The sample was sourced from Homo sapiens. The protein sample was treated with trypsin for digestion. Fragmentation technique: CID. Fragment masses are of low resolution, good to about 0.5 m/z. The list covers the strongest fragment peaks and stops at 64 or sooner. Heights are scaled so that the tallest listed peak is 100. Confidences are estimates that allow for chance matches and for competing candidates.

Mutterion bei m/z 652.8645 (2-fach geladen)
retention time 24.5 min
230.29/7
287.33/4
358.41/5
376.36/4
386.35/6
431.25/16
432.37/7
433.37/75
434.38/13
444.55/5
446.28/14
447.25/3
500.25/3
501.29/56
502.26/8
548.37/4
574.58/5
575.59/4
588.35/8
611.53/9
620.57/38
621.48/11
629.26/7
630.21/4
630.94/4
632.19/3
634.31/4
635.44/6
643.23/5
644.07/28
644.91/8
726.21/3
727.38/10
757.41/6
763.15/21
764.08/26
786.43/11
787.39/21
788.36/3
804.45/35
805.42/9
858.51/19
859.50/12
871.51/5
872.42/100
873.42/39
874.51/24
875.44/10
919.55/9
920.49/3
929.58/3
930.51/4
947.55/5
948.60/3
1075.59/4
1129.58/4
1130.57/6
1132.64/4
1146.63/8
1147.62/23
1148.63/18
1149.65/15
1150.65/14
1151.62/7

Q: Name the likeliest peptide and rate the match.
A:
- (tmt)-GVDQQDGK(tmt), firm

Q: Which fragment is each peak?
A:
b1	287.33
y1	376.36
b2	386.35
y2	433.37
y2 iso1	434.38
b3	501.29
b3 iso1	502.26
y3	548.37
b4	629.26
b4 iso1	630.21
prec-H2O^2	644.07
b5	757.41
y5-H2O	786.43
y5-NH3	787.39
y5-NH3 iso1	788.36
y5	804.45
y5 iso1	805.42
b6	872.42
b6 iso1	873.42
y6	919.55
y6 iso1	920.49
b7	929.58

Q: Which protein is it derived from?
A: Caspase-2 (CASP2, P42575), residues 328 to 335.